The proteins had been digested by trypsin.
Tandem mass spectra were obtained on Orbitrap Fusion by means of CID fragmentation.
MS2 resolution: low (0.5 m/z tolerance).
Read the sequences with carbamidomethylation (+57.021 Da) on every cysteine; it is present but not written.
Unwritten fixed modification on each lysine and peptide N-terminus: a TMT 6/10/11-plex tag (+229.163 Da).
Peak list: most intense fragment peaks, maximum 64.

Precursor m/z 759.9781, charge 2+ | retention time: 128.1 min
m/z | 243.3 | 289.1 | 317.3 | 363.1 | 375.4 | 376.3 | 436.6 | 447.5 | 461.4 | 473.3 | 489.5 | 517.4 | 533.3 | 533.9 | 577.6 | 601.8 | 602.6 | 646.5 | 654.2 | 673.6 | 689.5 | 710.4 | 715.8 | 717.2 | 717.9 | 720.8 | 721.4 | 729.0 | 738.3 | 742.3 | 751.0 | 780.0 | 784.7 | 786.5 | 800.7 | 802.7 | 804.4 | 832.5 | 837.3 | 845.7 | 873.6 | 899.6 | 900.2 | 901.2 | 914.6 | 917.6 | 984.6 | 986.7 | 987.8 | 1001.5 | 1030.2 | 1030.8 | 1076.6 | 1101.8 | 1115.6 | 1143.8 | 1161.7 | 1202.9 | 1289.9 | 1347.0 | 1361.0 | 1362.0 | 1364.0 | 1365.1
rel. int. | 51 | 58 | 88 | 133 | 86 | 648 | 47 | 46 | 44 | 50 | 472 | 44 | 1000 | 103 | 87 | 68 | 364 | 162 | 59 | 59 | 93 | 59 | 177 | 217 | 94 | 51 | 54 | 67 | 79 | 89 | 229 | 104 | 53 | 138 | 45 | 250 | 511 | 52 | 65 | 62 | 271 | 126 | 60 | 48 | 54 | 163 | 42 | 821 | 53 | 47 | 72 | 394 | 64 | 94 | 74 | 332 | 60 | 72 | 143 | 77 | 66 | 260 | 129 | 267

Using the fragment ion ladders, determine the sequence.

With a charge of 2+, the precursor at m/z 759.9781 amounts to 1517.942 Da as a neutral molecule.

The y series goes from the C-terminus, and its starting value is water plus a proton (19.018):
y1 376.3: +357.3 = K(+229.16)
y2 489.5: +113.2 = L/I
y3 602.6: +113.1 = L/I
y4 715.8: +113.2 = L/I
y5 802.7: +86.9 = S
y6 873.6: +70.9 = A
y7 986.7: +113.1 = L/I
y8 1101.8: +115.1 = D
y9 1202.9: +101.1 = T
Mass difference, last y ion to MH+: 316.0 = S with the terminal +229.16

b ions, from the N-terminus, starting at a proton (1.007):
b1 317.3: +316.3 = S with the terminal +229.16
b3 533.3: +216.0 = a gap, perhaps D + T, or E + S
b4 646.5: +113.2 = L/I
b6 804.4: +157.9 = a gap, perhaps A + S, or G + T
b7 917.6: +113.2 = L/I
b8 1030.8: +113.2 = L/I
b9 1143.8: +113.0 = L/I
From the final b ion to the whole peptide (MH+ minus water): 357.1 = K(+229.16)

The match is the peptide STDLASILIK. Its calculated mass is 1517.943 Da. Caveat: nothing in these steps tells L from I.

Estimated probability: 0.99
Interpreted peaks: a(1) (289.1) | b(1) (317.3) | y(1) (376.3) | y(2) (489.5) | b(3) (533.3) | y(3) (602.6) | b(4) (646.5) | a(5) (689.5) | y(4) (715.8) | prec-H2O 2+ (751.0) | y(5)-H2O (784.7) | b(6)-H2O (786.5) | y(5) (802.7) | b(6) (804.4) | y(6) (873.6) | b(7)-H2O (899.6) | b(7) (917.6) | y(7) (986.7) | y(7) 13C (987.8) | b(8) (1030.8) | y(8) (1101.8) | b(9) (1143.8) | y(9) (1202.9)